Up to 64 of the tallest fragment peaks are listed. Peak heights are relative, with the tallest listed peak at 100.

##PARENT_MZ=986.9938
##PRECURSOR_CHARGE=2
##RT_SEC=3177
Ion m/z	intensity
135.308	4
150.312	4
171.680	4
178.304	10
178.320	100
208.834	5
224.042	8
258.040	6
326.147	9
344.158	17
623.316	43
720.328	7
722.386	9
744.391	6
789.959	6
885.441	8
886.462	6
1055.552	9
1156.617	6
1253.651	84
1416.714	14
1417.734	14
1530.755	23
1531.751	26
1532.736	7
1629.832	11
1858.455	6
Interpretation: NTQVNYPTGLYVPYSTR
Confidence in the match: 99%
Chemical formula: C89H133N23O28
Error: +2.0 ppm
Precursor neutral mass: 1971.973 Da
Explained peaks:
- 326.147: b3-H2O
- 344.158: b3
- 623.316: y5
- 720.328: b6
- 722.386: y6
- 885.441: y7
- 1055.552: y9
- 1156.617: y10
- 1253.651: y11
- 1416.714: y12
- 1530.755: y13
- 1531.751: y13+i
- 1629.832: y14

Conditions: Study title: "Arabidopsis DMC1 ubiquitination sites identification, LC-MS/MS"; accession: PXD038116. Recorded for this sample: organism: Arabidopsis thaliana; material: recombinant DMC1 protein purified from Escherichia coli; treatment: in vitro ubiquitination assay. Peptides were generated by digestion with trypsin. The instrument in this experiment was Orbitrap Fusion Lumos.